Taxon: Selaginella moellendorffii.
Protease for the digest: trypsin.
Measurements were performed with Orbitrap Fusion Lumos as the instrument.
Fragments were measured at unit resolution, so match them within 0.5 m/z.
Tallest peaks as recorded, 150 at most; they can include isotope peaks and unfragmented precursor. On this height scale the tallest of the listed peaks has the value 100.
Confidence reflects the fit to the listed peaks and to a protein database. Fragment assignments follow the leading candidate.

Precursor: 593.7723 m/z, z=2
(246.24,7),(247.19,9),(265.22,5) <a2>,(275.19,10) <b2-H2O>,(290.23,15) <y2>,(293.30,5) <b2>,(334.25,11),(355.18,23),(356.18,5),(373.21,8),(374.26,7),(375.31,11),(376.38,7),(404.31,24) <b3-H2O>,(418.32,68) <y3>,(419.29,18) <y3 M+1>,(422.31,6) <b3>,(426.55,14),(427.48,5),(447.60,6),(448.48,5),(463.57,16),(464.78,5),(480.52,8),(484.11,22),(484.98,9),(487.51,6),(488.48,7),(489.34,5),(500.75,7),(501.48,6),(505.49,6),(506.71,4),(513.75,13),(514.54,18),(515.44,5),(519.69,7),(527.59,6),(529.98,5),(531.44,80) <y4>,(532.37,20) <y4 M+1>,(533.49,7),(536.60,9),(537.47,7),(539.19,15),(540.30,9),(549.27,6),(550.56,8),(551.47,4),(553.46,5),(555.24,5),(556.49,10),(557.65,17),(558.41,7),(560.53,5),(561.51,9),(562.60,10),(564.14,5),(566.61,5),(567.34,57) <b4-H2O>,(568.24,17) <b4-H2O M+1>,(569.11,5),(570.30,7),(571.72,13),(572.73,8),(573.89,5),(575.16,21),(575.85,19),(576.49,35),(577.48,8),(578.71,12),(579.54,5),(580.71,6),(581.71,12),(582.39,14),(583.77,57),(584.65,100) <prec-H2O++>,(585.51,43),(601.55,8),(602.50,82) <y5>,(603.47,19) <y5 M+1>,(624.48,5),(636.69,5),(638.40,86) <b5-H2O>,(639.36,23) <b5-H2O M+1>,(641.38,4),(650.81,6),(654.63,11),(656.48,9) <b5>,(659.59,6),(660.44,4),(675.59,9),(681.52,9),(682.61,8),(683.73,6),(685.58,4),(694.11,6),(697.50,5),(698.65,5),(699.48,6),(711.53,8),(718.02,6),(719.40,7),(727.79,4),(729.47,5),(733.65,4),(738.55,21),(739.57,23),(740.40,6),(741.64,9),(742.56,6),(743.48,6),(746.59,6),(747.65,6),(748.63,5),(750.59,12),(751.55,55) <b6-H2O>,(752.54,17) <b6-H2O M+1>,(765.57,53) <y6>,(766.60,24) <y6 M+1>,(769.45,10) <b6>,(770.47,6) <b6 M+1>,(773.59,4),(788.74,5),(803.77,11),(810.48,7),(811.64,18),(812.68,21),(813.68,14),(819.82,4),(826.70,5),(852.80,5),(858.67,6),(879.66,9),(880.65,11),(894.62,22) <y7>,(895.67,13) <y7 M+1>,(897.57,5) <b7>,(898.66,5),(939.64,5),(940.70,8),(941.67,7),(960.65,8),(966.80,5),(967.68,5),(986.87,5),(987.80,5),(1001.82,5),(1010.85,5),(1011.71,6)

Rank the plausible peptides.
EYEYALQDR
Probability: 99%

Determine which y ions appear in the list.
y2, y3, y4, y5, y6 and y7.